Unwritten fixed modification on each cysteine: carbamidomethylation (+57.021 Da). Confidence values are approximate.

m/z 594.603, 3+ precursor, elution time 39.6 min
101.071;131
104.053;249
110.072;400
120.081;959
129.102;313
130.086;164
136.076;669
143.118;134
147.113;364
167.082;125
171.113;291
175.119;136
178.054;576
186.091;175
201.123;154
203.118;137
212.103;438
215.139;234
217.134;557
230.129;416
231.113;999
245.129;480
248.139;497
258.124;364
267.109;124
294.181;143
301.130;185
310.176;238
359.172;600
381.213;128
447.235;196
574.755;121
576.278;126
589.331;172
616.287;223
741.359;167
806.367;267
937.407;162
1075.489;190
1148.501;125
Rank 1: QFPFNPNMTEEHYK
Confidence: high, 99%
Lower-ranked matches: none found
Monoisotopic mass: 1780.7879 Da; Share of listed intensity explained: 66%; Backbone bonds with an ion: 7 of 13; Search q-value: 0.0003; Neutral mass: 1780.787 Da; Residues the ladder does not order: Q1-N5, P6-N7, T9-E10
Labelled peaks:
101.071;131 a1
104.053;249 imm. M
110.072;400 imm. H
120.081;959 imm. F
129.102;313 y1-H2O
130.086;164 y1-NH3
136.076;669 imm. Y
143.118;134 ?
147.113;364 y1
167.082;125 ?
171.113;291 ?
175.119;136 ?
178.054;576 ?
186.091;175 ?
201.123;154 ?
203.118;137 ?
212.103;438 int NP
215.139;234 ?
217.134;557 int FP-CO
230.129;416 ?
231.113;999 ?
245.129;480 int FP
248.139;497 a2
258.124;364 b2-H2O
267.109;124 int EH
294.181;143 ?
301.130;185 int HY
310.176;238 y2
359.172;600 int PFN
381.213;128 ?
447.235;196 y3
574.755;121 y9 2+
576.278;126 y4
589.331;172 ?
616.287;223 b5-H2O
741.359;167 ?
806.367;267 y6
937.407;162 y7
1075.489;190 ?
1148.501;125 y9

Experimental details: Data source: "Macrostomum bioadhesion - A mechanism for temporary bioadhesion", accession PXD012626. Taxonomy: Macrostomum lignano. Experimental condition: strain: DV1; material: tail tissue; extract: deglycosylated. Protein cleavage by trypsin. Instrument and fragmentation method: Q Exactive, HCD.